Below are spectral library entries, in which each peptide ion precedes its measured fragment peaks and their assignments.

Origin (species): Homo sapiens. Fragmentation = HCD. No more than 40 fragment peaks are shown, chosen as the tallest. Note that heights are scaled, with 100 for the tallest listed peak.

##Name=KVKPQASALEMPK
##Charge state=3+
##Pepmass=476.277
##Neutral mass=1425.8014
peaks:
129.103 = 64 (y1-H2O), 147.113 = 16 (y1), 159.077 = 6 (int(AS)), 183.150 = 10, 226.120 = 13 (int(PQ)), 226.156 = 25 (y2-H2O), 228.171 = 12 (b2), 244.166 = 97 (y2),
262.682 = 9, 297.158 = 6 (int(PQA)), 304.201 = 9, 309.685 = 8, 318.198 = 5 (b6-NH3²⁺), 352.710 = 5, 361.714 = 6 (b7-NH3²⁺), 375.207 = 23 (y3),
397.229 = 6 (b8-NH3²⁺), 450.272 = 8, 464.597 = 9, 464.928 = 14, 470.600 = 100 (prec-NH3³⁺), 473.308 = 5, 504.248 = 17 (y4), 518.298 = 10 (b10-NH3²⁺),
526.810 = 8 (b10²⁺), 527.762 = 5 (y10-NH3²⁺), 528.266 = 5 (y10-NH3²⁺ M+1), 536.281 = 33 (y10²⁺), 583.325 = 5 (b11-H2O²⁺), 600.327 = 19 (y11²⁺), 617.333 = 28 (y5), 649.862 = 19 (y12²⁺),
652.416 = 5 (b6), 688.372 = 27 (y6), 775.403 = 33 (y7), 825.453 = 6, 846.441 = 21 (y8), 1035.588 = 8 (b10-NH3), 1052.612 = 9 (b10), 1071.552 = 19 (y10)
Confidence in the match: confident

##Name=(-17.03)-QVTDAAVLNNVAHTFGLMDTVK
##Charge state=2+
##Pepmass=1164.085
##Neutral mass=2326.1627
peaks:
129.102 = 5 (y1-H2O), 130.086 = 6 (y1-NH3), 147.112 = 12 (y1), 217.081 = 6 (int(TD)), 246.180 = 7 (y2), 288.119 = 9 (int(TDA)), 347.228 = 17 (y3), 409.168 = 7 (b4-H2O),
427.181 = 41 (b4), 462.255 = 12 (y4), 498.218 = 92 (b5), 551.242 = 5 (b6-H2O), 569.255 = 100 (b6), 593.294 = 14 (y5), 668.322 = 41 (b7), 706.376 = 5 (y6),
763.398 = 16 (y7), 773.884 = 5 (y14²⁺), 774.387 = 6 (y14²⁺ M+1), 781.404 = 8 (b8), 830.428 = 14 (y15²⁺), 879.960 = 6 (y16²⁺), 910.467 = 13 (y8), 915.481 = 5 (y17²⁺),
950.998 = 10 (y18²⁺), 1009.500 = 6 (b10), 1011.513 = 22 (y9), 1108.559 = 8 (b11), 1148.573 = 20 (y10), 1155.077 = 7 (prec-H2O²⁺), 1155.578 = 22 (prec-NH3²⁺), 1219.611 = 29 (y11),
1318.680 = 8 (y12), 1432.718 = 10 (y13), 1546.764 = 21 (y14), 1642.814 = 5 (y15-NH3), 1659.857 = 21 (y15), 1734.883 = 5 (b17), 1758.927 = 7 (y16), 1980.914 = 5
Confidence in the match: confident

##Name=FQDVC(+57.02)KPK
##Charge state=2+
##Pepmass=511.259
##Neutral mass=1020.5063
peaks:
101.071 = 15 (imm Q), 110.071 = 7, 120.081 = 100 (imm F), 128.071 = 4, 129.102 = 31 (y1-H2O), 130.086 = 5 (y1-NH3), 133.043 = 10 (imm C(cam)), 136.075 = 4,
147.112 = 9 (y1), 165.102 = 32, 172.107 = 20, 175.119 = 8, 200.102 = 18, 207.112 = 5, 215.138 = 4, 226.155 = 6 (y2-H2O),
242.080 = 5, 244.092 = 4 (int(QD)), 244.165 = 15 (y2), 253.092 = 4, 259.111 = 6, 260.108 = 4 (int(VC(+57.02))), 271.121 = 5, 276.133 = 11 (b2),
289.132 = 21 (int(C(+57.02)K)), 372.260 = 5 (y3), 375.132 = 10 (int(DVC(+57.02))), 391.160 = 7 (b3), 428.720 = 6 (y7-H2O²⁺), 429.215 = 11 (y7-NH3²⁺), 493.740 = 5, 532.290 = 7 (y4),
610.340 = 5, 631.359 = 7 (y5), 711.388 = 15, 746.384 = 27 (y6), 824.471 = 16, 857.417 = 7 (y7-NH3), 874.442 = 4 (y7), 895.512 = 5
Confidence in the match: confident

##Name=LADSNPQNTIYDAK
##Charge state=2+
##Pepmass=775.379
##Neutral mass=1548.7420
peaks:
129.103 = 3 (y1-H2O), 147.114 = 6 (y1), 157.134 = 11 (a2), 183.114 = 7, 185.129 = 13 (b2), 202.084 = 6 (int(SN)), 203.068 = 6 (int(DS)), 218.151 = 20 (y2),
226.120 = 3 (int(PQ)), 237.125 = 6, 300.157 = 15 (b3), 317.111 = 7 (int(DSN)), 333.179 = 13 (y3), 340.164 = 5 (int(NPQ)), 369.181 = 3 (b4-H2O), 370.139 = 6,
387.186 = 4 (b4), 388.149 = 3 (int(ADSN)), 438.199 = 7, 441.211 = 3 (int(PQNT)), 456.210 = 8, 466.196 = 3, 483.222 = 6 (b5-H2O), 484.211 = 8 (b5-NH3),
496.242 = 24 (y4), 501.233 = 16 (b5), 516.755 = 6 (y9-NH3²⁺), 525.270 = 25 (y9²⁺), 526.364 = 6, 609.328 = 7 (y5), 710.373 = 10 (y6), 758.362 = 5,
824.417 = 15 (y7), 832.384 = 14, 952.475 = 7 (y8), 1032.517 = 9, 1049.531 = 100 (y9), 1163.579 = 8 (y10), 1250.620 = 6, 1365.640 = 7 (y12)
Confidence in the match: confident